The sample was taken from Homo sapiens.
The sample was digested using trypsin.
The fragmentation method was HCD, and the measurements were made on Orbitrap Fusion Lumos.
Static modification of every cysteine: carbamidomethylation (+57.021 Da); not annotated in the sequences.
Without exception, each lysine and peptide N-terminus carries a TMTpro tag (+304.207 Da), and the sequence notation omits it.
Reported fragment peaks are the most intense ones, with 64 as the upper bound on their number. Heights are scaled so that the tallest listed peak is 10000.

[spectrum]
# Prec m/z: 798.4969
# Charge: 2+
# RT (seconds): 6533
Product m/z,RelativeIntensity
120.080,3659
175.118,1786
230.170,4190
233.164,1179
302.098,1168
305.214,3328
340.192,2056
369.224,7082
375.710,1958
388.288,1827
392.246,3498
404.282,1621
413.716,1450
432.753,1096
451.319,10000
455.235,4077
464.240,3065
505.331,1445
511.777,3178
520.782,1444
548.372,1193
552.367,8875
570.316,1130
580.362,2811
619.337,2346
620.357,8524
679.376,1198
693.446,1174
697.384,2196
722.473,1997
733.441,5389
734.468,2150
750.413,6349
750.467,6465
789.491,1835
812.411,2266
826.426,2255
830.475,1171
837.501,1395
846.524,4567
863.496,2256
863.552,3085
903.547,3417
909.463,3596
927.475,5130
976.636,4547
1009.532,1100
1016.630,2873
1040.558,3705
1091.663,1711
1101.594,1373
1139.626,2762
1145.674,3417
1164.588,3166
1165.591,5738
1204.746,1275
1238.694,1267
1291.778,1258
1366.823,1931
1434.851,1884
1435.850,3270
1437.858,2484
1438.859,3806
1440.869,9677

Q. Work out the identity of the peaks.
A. y1+ +K 451.319 | y2+ +E 580.362 | y3+ +L 693.446 | y4+ +G 750.467 | y5+ +L 863.552 | y6+ +L 976.636 | y7+ +D 1091.663 | y8+ +L 1204.746 | b1+ +S 392.246 | b2+ +L 505.331 | b3+ +D 620.357 | b4+ +L 733.441 | b5+ +L 846.524 | b6+ +G 903.547 | b7+ +L 1016.630 | b8+ +E 1145.674 | prec-H2O++ 789.491 | whole tag 305.214

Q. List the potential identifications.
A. SLDLLGLEK
Estimated confidence: high, 99%